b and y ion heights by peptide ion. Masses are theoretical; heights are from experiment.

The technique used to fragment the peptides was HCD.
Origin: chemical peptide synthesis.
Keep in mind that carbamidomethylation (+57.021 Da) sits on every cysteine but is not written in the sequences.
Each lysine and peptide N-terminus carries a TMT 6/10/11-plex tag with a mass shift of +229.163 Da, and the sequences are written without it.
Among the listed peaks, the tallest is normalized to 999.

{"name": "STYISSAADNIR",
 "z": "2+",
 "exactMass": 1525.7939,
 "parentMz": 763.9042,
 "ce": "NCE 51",
 "ms2": [[175.119, 999, "y1"], [288.203, 130, "y2"], [317.202, 609, "b1"], [402.246, 390, "y3"], [418.250, 739, "b2"], [517.273, 50, "y4"], [581.313, 879, "b3"], [659.347, 40, "y6"], [694.397, 210, "b4"], [746.379, 30, "y7"], [781.429, 140, "b5"], [833.411, 30, "y8"], [868.461, 60, "b6"]]}

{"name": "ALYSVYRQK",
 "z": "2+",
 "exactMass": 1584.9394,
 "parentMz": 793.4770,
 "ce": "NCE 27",
 "ms2": [[301.207, 999, "b1"], [376.276, 529, "y1"], [414.291, 969, "b2"], [504.334, 500, "y2"], [541.813, 170, "b7^2"], [577.355, 759, "b3"], [605.843, 180, "b8^2"], [643.377, 180, "y8^2"], [660.435, 140, "y3"], [664.387, 150, "b4"], [763.455, 549, "b5"], [823.499, 380, "y4"], [922.567, 180, "y5"], [1009.599, 490, "y6"], [1082.620, 280, "b7"], [1210.678, 320, "b8"], [1285.747, 370, "y8"]]}

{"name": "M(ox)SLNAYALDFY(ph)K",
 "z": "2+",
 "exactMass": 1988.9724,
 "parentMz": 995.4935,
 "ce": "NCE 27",
 "ms2": [[376.276, 20, "y1"], [377.206, 10, "b1"], [766.374, 40, "y3"], [881.401, 20, "y4"], [925.465, 10, "b6"], [996.502, 999, "b7"], [1065.522, 10, "y6"], [1224.613, 10, "b9"]]}